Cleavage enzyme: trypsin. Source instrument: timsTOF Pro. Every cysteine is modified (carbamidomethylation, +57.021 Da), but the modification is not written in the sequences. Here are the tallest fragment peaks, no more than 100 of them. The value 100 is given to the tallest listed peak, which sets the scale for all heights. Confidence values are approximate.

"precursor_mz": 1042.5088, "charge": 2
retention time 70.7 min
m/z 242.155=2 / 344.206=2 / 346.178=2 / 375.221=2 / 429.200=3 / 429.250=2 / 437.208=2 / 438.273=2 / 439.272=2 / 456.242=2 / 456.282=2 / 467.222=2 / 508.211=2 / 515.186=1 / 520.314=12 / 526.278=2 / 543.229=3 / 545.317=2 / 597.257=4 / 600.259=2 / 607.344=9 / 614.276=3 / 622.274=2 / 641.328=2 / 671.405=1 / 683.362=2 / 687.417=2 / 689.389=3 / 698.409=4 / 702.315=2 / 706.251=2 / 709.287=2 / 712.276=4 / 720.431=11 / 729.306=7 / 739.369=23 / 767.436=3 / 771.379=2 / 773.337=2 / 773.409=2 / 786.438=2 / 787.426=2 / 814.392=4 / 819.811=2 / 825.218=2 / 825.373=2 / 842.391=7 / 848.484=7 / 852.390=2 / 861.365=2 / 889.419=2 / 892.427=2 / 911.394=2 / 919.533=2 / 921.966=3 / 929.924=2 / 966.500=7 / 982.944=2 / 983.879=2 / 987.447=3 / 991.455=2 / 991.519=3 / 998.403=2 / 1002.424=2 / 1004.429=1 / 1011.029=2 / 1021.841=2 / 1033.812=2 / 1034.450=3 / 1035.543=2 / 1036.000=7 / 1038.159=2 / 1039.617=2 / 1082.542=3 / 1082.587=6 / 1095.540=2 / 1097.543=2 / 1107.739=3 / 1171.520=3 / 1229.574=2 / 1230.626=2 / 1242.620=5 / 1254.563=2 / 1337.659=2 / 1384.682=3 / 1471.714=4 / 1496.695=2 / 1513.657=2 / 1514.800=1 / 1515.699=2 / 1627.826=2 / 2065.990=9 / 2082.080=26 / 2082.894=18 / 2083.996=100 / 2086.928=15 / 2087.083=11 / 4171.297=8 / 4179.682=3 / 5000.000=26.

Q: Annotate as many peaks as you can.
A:
520.314 → y4
607.344 → y5 +S
720.431 → y6 +L
848.484 → y7 +Q
919.533 → y8 +A
1082.587 → y9 +Y
1242.620 → y10 +C
771.379 → y13++ +ADL
429.200 → b4
614.276 → b6 +NA
729.306 → b7 +D
842.391 → b8 +L
1002.424 → b9 +C
597.257 → b6-NH3
712.276 → b7-NH3
825.373 → b8-NH3
814.392 → a8
2083.996 → parent

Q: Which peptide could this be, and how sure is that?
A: LEGENADLCYAQLSPYLK
Conf.: very strong

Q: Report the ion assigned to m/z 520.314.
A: The m/z 520.314 peak is y4, meaning the last 4 residues (PYLK), charge 1+.

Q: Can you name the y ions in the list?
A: y4, y5, y6, y7, y8, y9, y10 and y13.

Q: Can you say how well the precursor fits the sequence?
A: That is an error of +4.7 ppm, since the calculated m/z is 1042.5039.

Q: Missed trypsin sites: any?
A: Zero.